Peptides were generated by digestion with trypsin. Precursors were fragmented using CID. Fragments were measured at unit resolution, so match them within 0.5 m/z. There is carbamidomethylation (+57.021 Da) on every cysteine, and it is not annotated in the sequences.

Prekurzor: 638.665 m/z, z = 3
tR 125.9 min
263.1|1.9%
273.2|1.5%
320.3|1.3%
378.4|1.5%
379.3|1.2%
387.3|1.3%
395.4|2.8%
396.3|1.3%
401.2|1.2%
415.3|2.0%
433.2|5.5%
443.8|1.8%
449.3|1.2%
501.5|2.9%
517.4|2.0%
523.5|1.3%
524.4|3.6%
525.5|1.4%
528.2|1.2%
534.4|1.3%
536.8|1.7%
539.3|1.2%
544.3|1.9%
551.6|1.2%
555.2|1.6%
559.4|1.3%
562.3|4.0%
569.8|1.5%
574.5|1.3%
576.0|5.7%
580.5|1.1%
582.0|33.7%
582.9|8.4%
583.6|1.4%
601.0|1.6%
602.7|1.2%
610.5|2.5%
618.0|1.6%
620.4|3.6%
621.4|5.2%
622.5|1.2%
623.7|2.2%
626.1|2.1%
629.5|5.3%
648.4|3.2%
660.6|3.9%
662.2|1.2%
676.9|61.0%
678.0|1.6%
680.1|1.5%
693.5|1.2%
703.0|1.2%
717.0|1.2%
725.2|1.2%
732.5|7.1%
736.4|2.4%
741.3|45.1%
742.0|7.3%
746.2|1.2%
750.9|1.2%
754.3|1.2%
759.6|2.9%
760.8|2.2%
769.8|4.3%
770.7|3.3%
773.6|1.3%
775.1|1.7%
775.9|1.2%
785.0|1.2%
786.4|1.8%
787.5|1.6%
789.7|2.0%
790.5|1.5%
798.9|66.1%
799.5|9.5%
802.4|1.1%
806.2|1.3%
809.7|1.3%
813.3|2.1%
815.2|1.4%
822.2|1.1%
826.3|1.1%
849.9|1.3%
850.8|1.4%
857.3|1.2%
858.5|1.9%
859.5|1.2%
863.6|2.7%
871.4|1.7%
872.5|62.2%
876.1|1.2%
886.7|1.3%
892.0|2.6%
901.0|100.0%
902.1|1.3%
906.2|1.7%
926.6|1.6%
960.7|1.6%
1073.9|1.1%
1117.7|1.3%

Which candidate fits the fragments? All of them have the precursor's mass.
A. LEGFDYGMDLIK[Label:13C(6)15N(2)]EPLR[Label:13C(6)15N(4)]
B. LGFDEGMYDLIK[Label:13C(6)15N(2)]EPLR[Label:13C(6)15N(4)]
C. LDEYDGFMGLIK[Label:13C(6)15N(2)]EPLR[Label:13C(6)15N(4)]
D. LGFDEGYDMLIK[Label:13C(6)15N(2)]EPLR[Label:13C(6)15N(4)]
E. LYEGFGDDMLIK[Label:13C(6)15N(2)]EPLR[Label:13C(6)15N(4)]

B, namely LGFDEGMYDLIK[Label:13C(6)15N(2)]EPLR[Label:13C(6)15N(4)].

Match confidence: near certain, 99%
Ions assigned:
395.4: y3
524.4: y4
660.6: y5
501.5: y8^2
648.4: y10^2
676.9: y11^2
741.3: y12^2
798.9: y13^2
872.5: y14^2
582.0: y14^3
901.0: y15^2
433.2: b4
863.6: y14-18^2
892.0: y15-18^2
525.5: y4 M+1